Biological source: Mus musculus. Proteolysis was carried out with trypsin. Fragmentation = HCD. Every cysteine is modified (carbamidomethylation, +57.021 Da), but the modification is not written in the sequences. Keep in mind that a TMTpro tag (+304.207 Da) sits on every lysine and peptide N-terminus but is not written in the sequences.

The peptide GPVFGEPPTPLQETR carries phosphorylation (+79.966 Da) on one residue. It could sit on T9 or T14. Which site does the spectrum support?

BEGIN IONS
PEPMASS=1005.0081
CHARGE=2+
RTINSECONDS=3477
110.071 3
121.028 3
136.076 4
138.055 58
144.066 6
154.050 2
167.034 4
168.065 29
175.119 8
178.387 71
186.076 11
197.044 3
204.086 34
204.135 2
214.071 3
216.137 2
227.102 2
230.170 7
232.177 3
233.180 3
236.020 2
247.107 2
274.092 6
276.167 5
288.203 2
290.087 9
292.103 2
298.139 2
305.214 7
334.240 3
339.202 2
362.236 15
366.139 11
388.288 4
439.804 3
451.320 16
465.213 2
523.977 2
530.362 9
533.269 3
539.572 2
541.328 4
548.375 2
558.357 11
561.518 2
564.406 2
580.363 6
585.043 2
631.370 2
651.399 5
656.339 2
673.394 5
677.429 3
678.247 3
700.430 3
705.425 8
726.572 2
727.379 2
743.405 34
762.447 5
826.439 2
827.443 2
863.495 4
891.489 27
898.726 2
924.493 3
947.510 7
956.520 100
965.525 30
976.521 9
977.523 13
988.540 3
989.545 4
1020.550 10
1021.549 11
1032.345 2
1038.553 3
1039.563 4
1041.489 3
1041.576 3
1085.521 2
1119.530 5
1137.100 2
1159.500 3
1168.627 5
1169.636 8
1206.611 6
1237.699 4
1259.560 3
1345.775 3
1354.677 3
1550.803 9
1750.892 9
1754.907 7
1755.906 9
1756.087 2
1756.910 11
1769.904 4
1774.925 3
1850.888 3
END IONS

The assignment to T9 agrees with y2 at 276.167, y4 at 533.269 and y6 at 743.405, while the assignment to T14 does not. The modification resides on T9; written in full, GPVFGEPPT(ph)PLQETR.

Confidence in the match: confident, 99%
Labelled peaks: 175.119 [y1], 276.167 [y2], 305.214 [tag ion], 334.240 [a1], 362.236 [b1], 530.362 [a3], 533.269 [y4], 558.357 [b3], 677.429 [a4], 705.425 [b4], 743.405 [y6], 762.447 [b5], 826.439 [y7-H3PO4], 827.443 [y7-H3PO4 13C], 863.495 [a6], 891.489 [b6], 988.540 [b7], 1020.550 [y9-H3PO4], 1021.549 [y9-H3PO4 13C], 1168.627 [b9-H3PO4], 1206.611 [y11-H3PO4]